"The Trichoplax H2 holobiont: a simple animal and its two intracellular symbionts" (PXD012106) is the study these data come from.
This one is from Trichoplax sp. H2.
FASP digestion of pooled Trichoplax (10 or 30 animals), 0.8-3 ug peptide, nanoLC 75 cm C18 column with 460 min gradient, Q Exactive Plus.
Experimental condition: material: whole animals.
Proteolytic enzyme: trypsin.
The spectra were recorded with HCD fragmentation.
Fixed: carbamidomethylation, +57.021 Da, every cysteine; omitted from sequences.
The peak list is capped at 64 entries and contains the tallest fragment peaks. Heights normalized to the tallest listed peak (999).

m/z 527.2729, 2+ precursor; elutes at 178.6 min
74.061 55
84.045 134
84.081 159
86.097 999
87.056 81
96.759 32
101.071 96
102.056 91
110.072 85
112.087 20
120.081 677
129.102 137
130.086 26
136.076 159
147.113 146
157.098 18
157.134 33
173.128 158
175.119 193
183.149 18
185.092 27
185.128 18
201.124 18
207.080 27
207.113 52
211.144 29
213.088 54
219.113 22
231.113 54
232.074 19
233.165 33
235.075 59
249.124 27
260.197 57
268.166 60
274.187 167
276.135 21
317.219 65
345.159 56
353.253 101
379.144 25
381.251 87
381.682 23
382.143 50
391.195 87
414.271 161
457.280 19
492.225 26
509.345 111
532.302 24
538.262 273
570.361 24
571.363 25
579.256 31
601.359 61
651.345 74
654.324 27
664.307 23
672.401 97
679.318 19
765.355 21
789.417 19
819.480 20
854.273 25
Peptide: M(+15.99)SFAIVDVR
Estimated probability: 98%
Chemical formula: C46H76N12O14S; Precursor mass error: -1.2 ppm; Intensity explained: 43%; Protein match: NAD-dependent epimerase/dehydratase domain-containing protein (TRIADDRAFT_52229, B3RM42); Protein positions: 226-234; Residues the ladder does not order: M1-S2, I5-D7
Identified fragments: {"y1": 175.12, "y2": 274.19, "y5": 601.36, "y6": 672.40, "y7": 819.48, "b2": 235.08, "b3": 382.14, "a2": 207.08, "AI-CO internal": 157.13, "AI internal": 185.13, "FA internal": 219.11, "imm. L/I": 86.10, "imm. R-NH3": 112.09, "imm. F": 120.08}